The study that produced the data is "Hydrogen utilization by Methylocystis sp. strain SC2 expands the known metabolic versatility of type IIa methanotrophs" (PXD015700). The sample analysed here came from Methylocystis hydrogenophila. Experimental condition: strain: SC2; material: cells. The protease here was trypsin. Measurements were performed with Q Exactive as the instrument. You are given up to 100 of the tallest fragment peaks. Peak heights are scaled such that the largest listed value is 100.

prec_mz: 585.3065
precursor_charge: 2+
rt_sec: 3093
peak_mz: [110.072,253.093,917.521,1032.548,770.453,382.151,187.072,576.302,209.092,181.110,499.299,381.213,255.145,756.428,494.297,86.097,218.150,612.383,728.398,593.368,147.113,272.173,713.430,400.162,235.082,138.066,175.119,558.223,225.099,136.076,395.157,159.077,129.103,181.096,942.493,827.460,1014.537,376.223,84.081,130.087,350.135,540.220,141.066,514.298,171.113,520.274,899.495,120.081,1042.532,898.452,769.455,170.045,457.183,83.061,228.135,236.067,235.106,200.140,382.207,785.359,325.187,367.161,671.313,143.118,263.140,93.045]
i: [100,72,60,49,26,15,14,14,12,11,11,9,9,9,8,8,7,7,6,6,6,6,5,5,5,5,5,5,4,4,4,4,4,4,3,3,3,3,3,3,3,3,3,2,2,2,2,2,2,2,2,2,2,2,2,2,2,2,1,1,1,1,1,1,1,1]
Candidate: HDFGTIGGLPR
Match confidence: very strong, 99%
Also possible: n/a
Chemical formula: C52H80N16O15; Calculated monoisotopic mass: 1168.5989 Da; Precursor mass error: -0.4 ppm; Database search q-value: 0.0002; From protein: Hydroxylamine reductase (hcp, A0ABX6ELZ8); Order not fixed by the main ion series: none
Assignments:
  110.072 immonium H
  253.093 b2
  917.521 y9
  1032.548 y10
  770.453 y8
  382.151 b3-H2O
  576.302 p-H2O 2+
  499.299 y5
  255.145 y2-NH3
  86.097 immonium L/I
  612.383 y6
  272.173 y2
  713.430 y7
  400.162 b3
  235.082 b2-H2O
  175.119 y1
  225.099 a2
  159.077 internal GT
  1014.537 y10-H2O
  540.220 b5-H2O
  141.066 internal GT-H2O
  171.113 internal IG
  120.081 immonium F
  457.183 b4
  228.135 internal IGG
  785.359 b8
  325.187 internal GGLP
  671.313 b6
  143.118 internal IG-CO
Likely interfering peptide: EPGEYVLYAK [z=2] - y1 147.113, y2 218.150, y3 381.213, y4 494.297, y5 593.368, y6 756.428, y8 942.493